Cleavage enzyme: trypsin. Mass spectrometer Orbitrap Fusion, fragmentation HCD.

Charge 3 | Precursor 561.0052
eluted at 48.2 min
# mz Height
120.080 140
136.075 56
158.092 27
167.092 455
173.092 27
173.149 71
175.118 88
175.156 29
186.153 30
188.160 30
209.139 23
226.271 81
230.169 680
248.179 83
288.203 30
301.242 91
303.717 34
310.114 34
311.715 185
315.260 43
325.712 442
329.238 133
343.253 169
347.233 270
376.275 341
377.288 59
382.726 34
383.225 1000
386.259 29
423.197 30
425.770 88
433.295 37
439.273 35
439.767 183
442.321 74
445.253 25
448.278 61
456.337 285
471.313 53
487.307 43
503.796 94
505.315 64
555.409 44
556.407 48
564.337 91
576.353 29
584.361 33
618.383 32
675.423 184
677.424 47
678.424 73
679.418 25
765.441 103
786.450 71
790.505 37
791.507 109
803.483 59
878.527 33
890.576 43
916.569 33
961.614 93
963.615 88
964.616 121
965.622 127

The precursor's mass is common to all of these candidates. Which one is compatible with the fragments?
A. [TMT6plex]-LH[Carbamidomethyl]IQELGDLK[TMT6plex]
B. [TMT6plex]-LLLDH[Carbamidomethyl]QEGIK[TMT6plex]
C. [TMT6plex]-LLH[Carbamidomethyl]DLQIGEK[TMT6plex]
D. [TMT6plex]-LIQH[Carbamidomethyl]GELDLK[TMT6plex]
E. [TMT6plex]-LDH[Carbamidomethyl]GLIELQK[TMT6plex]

C, peptide [TMT6plex]-LLH[Carbamidomethyl]DLQIGEK[TMT6plex].

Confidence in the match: fairly confident, 90%
Fragment assignments:
230.169: cleaved tag
310.114: internal H[Carbamidomethyl]D
315.260: a1+
325.712: b3++
343.253: b1+
376.275: y1+
383.225: b4++
423.197: internal LH[Carbamidomethyl]D
439.767: b5++
456.337: b2+
487.307: y2-H2O+
503.796: b6++
505.315: y2+
675.423: y4+
765.441: b4+
786.450: y5-NH3+
803.483: y5+
878.527: b5+
916.569: y6+